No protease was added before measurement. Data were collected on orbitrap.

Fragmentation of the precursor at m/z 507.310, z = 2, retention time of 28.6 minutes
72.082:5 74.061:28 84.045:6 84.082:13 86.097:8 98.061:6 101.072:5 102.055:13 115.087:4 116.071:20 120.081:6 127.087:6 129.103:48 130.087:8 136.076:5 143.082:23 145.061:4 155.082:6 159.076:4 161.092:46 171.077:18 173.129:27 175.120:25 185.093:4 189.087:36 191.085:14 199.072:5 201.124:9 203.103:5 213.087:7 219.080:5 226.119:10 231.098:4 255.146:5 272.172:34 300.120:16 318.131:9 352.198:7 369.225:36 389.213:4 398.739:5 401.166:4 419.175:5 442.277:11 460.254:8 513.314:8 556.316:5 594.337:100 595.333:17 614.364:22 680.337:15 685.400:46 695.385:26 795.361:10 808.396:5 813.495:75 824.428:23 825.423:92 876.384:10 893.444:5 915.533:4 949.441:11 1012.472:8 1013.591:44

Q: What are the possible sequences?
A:
- TVKATGPALR (confidence 0.99)

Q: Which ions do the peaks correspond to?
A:
813.495	y(8)
685.400	y(7)
74.061	a(1)
173.129	a(2)
175.120	y(1)
614.364	y(6)
84.082	imm. K-NH3
226.119	int. GPA
201.124	b(2)
513.314	y(5)
86.097	imm. L/I
72.082	imm. V
398.739	y(8)-NH3(2+)
Probable co-eluting peptide: TSETPQPPR, charge 2, m/z 506.76; its peaks: b(2) 189.087, y(2) 272.172, b(3) 318.131, y(3) 369.225, b(4) 419.175, y(5) 594.337, y(6) 695.385, y(7) 824.428